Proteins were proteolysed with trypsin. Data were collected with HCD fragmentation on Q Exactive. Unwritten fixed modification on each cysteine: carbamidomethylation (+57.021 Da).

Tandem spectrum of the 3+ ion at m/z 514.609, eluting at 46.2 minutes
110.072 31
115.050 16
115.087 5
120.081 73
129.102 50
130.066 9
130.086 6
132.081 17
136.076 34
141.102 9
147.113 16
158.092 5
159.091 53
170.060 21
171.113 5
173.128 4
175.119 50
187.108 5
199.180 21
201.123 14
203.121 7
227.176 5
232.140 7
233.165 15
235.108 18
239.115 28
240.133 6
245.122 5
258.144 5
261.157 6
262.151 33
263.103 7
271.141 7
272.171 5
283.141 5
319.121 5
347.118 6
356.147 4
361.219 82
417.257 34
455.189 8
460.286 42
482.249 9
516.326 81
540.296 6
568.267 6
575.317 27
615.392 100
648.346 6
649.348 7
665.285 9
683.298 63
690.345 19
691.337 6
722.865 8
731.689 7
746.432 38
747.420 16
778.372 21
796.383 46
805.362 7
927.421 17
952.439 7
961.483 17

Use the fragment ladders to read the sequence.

Precursor m/z = 514.609, charge = 3+, neutral mass = 1540.805 Da.

y series, C-terminal end first, starting from the mass of water plus a proton (19.018):
y1 175.119: +156.101 = R
y ion 417.257: +242.138 = possibly E + L/I, or K + N
y ion 516.326: +99.069 = V
y ion 615.392: +99.066 = V
y ion 746.432: +131.040 = M
From the last y ion to the intact peptide (MH+): 795.38 = an open gap

In the b series, reading runs from the N-terminus and begins at a proton (1.007):
b2 239.115: +238.108 = possibly H + T
b4 455.189: +216.074 = possibly D + T, or E + S
b5 568.267: +113.078 = L/I
b6 683.298: +115.031 = D
b7 796.383: +113.085 = L/I
b8 927.421: +131.038 = M

What the steps support is [238.108 Da][216.074 Da]LDLMVV[242.138 Da]R; they leave the rest open. Mass does not tell L from I, so L stands for either.

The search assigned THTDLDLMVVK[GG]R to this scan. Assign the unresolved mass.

238.108 Da is TH, whose residues add up to 238.107.
216.074 Da is TD, whose residues add up to 216.075.
242.138 Da is K[GG], whose residues add up to 242.138.
The peptide's calculated mass is 1540.803 Da.

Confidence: secure
Interpreted peaks: {"110.072": "imm H", "158.092": "y1-17", "175.119": "y1", "239.115": "b2", "417.257": "y2", "455.189": "b4", "516.326": "y3", "568.267": "b5", "615.392": "y4", "665.285": "b6-18", "683.298": "b6", "746.432": "y5", "778.372": "b7-18", "796.383": "b7", "927.421": "b8"}